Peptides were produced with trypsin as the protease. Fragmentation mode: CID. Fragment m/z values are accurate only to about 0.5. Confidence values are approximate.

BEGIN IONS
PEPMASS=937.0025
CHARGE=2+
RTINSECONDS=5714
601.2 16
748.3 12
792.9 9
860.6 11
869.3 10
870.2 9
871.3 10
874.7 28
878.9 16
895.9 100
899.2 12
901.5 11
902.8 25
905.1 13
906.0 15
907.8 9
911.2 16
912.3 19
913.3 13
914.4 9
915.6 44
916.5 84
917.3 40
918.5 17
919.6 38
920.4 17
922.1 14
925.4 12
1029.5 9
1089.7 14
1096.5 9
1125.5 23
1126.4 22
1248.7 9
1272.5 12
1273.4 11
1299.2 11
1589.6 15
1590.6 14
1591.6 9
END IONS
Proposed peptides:
#1 (cam)-IITTDFPLYFVIMSR (very low)
Identified fragments:
b5: 601.2
b6: 748.3
y9: 1125.5
y10: 1272.5
y10 13C: 1273.4
y13: 1589.6
y13 13C: 1590.6